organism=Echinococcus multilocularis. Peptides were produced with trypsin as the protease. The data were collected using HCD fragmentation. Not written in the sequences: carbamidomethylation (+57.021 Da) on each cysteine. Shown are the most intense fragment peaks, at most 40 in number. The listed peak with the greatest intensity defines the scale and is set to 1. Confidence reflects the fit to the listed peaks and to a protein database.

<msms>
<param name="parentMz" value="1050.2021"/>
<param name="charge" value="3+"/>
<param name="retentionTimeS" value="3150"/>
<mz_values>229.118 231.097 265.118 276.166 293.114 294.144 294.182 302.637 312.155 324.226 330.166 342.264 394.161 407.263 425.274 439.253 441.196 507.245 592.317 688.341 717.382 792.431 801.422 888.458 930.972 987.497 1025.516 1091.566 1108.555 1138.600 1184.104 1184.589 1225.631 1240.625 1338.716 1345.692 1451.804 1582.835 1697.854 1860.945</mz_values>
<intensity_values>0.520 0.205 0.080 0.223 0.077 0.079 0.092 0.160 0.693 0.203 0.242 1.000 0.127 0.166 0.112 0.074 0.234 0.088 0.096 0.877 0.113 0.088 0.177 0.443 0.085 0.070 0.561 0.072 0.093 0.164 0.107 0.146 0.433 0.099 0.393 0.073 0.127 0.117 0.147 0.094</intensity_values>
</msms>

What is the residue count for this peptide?
26 residues long.

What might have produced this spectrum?
1. DLTEPLLTYELYDMILSLHSLPWETR (99%)

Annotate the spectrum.
  276.166 y2+
  688.341 y5+
  801.422 y6+
  888.458 y7+
  1025.516 y8+
  1138.600 y9+
  1225.631 y10+
  1338.716 y11+
  1451.804 y12+
  1582.835 y13+
  1697.854 y14+
  1860.945 y15+
  930.972 y15++
  987.497 y16++
  1184.104 y19++
  1240.625 y20++
  1345.692 y22++
  229.118 b2+
  330.166 b3+
  312.155 b3-H2O+
  441.196 b4-H2O+
  231.097 int(TE)
  265.118 int(TY)
  293.114 int(YE)
  324.226 int(PLL)
  394.161 int(TYE)
  425.274 int(PLLT)
  507.245 int(LTYE)
  717.382 int(PLLTYE)

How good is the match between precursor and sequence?
Theoretical m/z 1050.2019; mass error +0.2 ppm.

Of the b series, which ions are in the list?
b2 and b3.

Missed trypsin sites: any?
Zero.